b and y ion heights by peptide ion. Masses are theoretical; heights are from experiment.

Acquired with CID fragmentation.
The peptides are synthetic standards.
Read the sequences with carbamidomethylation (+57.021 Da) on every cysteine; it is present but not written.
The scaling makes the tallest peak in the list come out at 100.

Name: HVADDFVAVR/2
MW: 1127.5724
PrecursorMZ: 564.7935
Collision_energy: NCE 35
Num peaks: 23
175.119 6 y1
237.135 34 b2
274.187 1 y2
296.184 2 y5(2+)
308.172 1 b3
343.151 1 b6(2+)
345.224 4 y3
392.685 2 b7(2+)
411.211 1 y7(2+)
423.199 15 b4
428.203 3 b8(2+)
444.293 4 y4
496.264 2 y9(2+)
538.226 14 b5
591.361 12 y5
685.294 2 b6
706.388 10 y6
784.362 6 b7
821.415 13 y7
855.400 3 b8
892.452 100 y8
954.468 4 b9
991.521 15 y9

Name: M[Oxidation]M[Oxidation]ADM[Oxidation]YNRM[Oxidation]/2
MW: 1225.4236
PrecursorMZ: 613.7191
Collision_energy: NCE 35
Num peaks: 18
295.078 40 b2
300.134 5 y4(2+)
322.154 27 y2
366.115 17 b3
431.165 2 y6(2+)
436.197 48 y3
466.684 3 y7(2+)
481.142 41 b4
531.196 70 b8(2+)
540.201 22 y8(2+)
599.261 52 y4
628.178 14 b5
746.296 41 y5
791.241 22 b6
861.323 55 y6
905.284 17 b7
932.360 100 y7
1079.396 7 y8

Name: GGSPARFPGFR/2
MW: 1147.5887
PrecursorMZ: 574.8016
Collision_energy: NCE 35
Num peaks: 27
175.119 24 y1
202.082 5 b3
299.135 2 b4
312.169 1 y5(2+)
322.187 6 y2
337.174 1 b7(2+)
370.172 5 b5
379.209 8 y3
385.701 1 b8(2+)
390.219 5 y6(2+)
414.212 4 b9(2+)
425.738 4 y7(2+)
474.264 43 y8(2+)
476.262 100 y4
487.746 10 b10(2+)
517.780 11 y9(2+)
526.273 49 b6
546.291 6 y10(2+)
623.330 98 y5
673.342 45 b7
770.394 4 b8
779.431 1 y6
827.416 24 b9
850.468 1 y7
947.521 31 y8
974.484 89 b10
1034.553 1 y9